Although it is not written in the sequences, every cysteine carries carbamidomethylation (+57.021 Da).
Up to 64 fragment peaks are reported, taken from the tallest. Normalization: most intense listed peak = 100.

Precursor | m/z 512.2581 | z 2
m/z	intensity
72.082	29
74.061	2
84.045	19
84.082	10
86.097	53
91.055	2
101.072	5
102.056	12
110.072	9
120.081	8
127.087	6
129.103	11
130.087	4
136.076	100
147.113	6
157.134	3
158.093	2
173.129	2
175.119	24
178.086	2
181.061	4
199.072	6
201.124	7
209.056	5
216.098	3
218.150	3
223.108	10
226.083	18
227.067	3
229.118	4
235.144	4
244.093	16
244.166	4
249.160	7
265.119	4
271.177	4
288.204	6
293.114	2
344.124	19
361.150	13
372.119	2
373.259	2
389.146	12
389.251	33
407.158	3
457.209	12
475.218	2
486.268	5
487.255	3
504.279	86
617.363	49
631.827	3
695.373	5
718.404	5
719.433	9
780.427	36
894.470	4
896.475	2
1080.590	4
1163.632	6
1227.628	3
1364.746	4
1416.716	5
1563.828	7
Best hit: ENYLDTLR
P(correct): 99%
Modifications: none
Monoisotopic mass: 1022.5033 Da
Mass error: -1.6 ppm
Intensity explained: 67%
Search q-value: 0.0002
Order not shown by the fragments: none
Assigned peaks: 175.119: y1, 288.204: y2, 389.251: y3, 504.279: y4, 617.363: y5, 780.427: y6, 894.470: y7, 244.093: b2, 407.158: b3, 158.093: y1-NH3, 271.177: y2-NH3, 486.268: y4-H2O, 487.255: y4-NH3, 226.083: b2-H2O, 227.067: b2-NH3, 389.146: b3-H2O, 102.056: a1, 216.098: a2, 201.124: int LD-CO, 229.118: int LD, 74.061: imm(T), 84.045: imm(E-H2O), 86.097: imm(L/I), 136.076: imm(Y)

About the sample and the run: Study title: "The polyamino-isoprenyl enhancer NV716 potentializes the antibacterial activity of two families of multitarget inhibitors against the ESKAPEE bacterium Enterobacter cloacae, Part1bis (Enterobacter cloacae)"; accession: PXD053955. This sample is of Enterobacter cloacae origin. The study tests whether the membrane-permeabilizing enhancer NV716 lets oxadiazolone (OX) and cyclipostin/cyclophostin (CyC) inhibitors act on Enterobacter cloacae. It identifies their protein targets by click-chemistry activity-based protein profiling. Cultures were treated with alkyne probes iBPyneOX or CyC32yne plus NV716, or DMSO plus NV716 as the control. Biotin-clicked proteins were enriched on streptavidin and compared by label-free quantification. Recorded for this sample: strain: ATCC 23355; material: cell lysate; extract: streptavidin enrichment of click-labelled proteins. Digestion enzyme: trypsin. MS used: Q Exactive Plus. Fragments with a clear isotope pattern were recalculated as singly charged ions.